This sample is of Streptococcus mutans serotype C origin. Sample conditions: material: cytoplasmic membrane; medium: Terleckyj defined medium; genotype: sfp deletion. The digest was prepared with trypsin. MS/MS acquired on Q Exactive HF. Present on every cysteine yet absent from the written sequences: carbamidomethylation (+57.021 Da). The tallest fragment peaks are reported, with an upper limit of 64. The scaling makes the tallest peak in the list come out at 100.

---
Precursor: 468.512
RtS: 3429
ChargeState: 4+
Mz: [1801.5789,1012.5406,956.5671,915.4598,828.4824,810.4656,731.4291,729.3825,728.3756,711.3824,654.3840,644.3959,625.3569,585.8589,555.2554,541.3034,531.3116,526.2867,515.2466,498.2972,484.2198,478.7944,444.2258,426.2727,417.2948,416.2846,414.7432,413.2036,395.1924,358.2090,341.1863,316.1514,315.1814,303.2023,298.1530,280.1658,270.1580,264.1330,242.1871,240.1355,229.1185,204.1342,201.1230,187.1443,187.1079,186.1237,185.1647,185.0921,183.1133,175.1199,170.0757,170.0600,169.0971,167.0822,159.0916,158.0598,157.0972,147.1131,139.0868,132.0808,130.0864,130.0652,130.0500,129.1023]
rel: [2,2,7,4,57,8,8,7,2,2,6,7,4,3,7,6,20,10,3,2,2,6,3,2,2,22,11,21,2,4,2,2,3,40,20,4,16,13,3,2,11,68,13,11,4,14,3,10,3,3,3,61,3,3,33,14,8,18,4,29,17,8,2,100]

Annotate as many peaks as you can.
y1-H2O+ 129.1023
y1-NH3+ 130.0864
y1+ 147.1131
int. VG 157.0972
imm(W) 159.0916
int. PS-H2O 167.0822
int. SL-H2O 183.1133
int. PS 185.0921
y2-H2O+ 186.1237
y2-NH3+ 187.1079
int. SL 201.1230
y2+ 204.1342
int. LD 229.1185
int. LK 242.1871
b2-NH3+ 298.1530
y3+ 303.2023
b2+ 315.1814
int. SLD 316.1514
int. PSLD 413.2036
y8++ 414.7432
y4+ 416.2846
int. LKPS 426.2727
b3+ 444.2258
y9++ 478.7944
b4-NH3+ 484.2198
int. PSLDL 526.2867
y5+ 531.3116
b5-NH3+ 555.2554
y11++ 585.8589
int. PSLDLV 625.3569
y6+ 644.3959
b13++ 728.3756
y7+ 731.4291
y8-H2O+ 810.4656
y8+ 828.4824
b8+ 915.4598
y9+ 956.5671

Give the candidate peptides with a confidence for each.
WKEGAETLKPSLDLVGK
Posterior probability: 99%

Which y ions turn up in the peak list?
y1, y2, y3, y4, y5, y6, y7, y8, y9 and y11.